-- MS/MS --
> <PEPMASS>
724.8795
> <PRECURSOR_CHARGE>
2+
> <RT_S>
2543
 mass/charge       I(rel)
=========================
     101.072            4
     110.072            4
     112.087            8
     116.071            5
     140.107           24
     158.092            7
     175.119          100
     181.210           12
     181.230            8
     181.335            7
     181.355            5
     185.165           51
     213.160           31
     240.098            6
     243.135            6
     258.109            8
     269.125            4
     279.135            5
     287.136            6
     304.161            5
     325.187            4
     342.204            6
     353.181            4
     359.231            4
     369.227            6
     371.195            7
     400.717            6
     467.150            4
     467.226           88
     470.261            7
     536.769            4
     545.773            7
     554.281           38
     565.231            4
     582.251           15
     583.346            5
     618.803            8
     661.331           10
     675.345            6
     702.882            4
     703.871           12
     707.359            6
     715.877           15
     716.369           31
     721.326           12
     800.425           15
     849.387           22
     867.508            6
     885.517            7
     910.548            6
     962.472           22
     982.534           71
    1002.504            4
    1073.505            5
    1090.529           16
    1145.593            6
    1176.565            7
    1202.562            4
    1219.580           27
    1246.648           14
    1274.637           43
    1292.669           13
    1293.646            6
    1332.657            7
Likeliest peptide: VLEQLQRDYER
Confidence in the match: very high, 99%
Modifications: none
Formula: C62H101N19O21
Theoretical neutral mass: 1447.7419 Da
Error: +1.7 ppm
Matched intensity: 78%
Source protein: Ubiquitin-like protein 4A (UBL4A, P11441)
Location: 115-125
Observed mass: 1447.744 Da
Peak assignments:
m/z 101.072: imm Q
m/z 112.087: imm R-17
m/z 158.092: y1-17
m/z 175.119: y1
m/z 185.165: a2
m/z 213.160: b2
m/z 240.098: EQ-18 internal
m/z 243.135: LE internal
m/z 258.109: EQ internal
m/z 287.136: y2-17
m/z 304.161: y2
m/z 342.204: b3
m/z 353.181: LEQ-18 internal
m/z 371.195: LEQ internal
m/z 467.226: y3
m/z 470.261: b4
m/z 545.773: y8-17^2
m/z 554.281: y8^2
m/z 565.231: y4-17
m/z 582.251: y4
m/z 583.346: b5
m/z 618.803: y9^2
m/z 675.345: y10^2
m/z 715.877: parent-18^2
m/z 716.369: parent-17^2
m/z 721.326: y5-17
m/z 849.387: y6-17
m/z 867.508: b7
m/z 962.472: y7-17
m/z 982.534: b8
m/z 1090.529: y8-17
m/z 1145.593: b9
m/z 1219.580: y9-17
m/z 1246.648: a10
m/z 1274.637: b10
m/z 1332.657: y10-17

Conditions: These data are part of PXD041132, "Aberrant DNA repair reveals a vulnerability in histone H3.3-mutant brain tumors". This sample is of Homo sapiens origin. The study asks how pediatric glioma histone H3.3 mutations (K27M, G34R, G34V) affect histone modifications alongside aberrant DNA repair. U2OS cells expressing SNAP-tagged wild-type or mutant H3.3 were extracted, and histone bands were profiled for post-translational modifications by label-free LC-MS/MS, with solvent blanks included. Recorded for this sample: strain: U2OS; material: cells (histone gel bands from total extract). Digestion of the proteins employed trypsin. Acquired on Q Exactive HF with HCD.